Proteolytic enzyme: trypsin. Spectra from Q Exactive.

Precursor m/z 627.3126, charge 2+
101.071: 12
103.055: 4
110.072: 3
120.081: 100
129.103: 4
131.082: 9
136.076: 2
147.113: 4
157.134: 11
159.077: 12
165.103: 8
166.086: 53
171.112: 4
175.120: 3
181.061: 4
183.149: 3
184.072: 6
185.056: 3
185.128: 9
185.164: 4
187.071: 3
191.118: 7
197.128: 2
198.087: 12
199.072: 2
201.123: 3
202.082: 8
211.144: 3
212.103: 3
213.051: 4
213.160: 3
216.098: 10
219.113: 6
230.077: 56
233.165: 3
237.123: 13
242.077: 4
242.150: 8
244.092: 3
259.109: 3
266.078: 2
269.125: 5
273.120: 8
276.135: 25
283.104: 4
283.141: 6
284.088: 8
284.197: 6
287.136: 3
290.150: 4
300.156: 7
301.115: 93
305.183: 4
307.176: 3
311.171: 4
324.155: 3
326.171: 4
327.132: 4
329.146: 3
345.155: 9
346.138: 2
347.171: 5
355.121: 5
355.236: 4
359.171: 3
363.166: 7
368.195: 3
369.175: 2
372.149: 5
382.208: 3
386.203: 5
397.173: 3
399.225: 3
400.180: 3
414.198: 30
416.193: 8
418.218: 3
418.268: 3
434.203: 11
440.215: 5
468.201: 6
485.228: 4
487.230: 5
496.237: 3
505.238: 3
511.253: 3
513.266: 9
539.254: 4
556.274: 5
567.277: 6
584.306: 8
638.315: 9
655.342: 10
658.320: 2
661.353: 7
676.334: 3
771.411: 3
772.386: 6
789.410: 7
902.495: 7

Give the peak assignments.
y1 +F = 166.09, y2 +A = 237.12, y3 +S = 324.16, b2 +ND = 230.08, b3 +A = 301.12, b4 +L = 414.20, b5 +V = 513.27, b6 +A = 584.31, b7 +A = 655.34, y2-18 = 219.11, y4-18 = 434.20, b2-17 = 213.05, b3-18 = 283.10, b3-17 = 284.09, b4-17 = 397.17, b5-17 = 496.24, b6-17 = 567.28, b7-17 = 638.32, a2 = 202.08, a3 = 273.12, a4 = 386.20, internal SA-28 = 131.08, internal AL-28 = 157.13, internal SA = 159.08, internal VA = 171.11, internal AL = 185.13, internal LV-28 = 185.16, internal DA = 187.07, internal QS-18 = 198.09, internal LV = 213.16, internal QS = 216.10, internal VAA = 242.15, internal QSA-18 = 269.13, internal FQ = 276.14, internal ALV = 284.20, internal QSA = 287.14, internal AAF = 290.15, internal DAL = 300.16, internal FQS-18 = 345.16, internal AFQ = 347.17, internal ALVA = 355.24, internal FQS = 363.17, internal DALV = 399.23, Imm-Q = 101.07, Imm-F = 120.08

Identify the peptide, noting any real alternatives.
  NDALVAAFQSAF | 0.99

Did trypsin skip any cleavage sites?
The peptide contains none.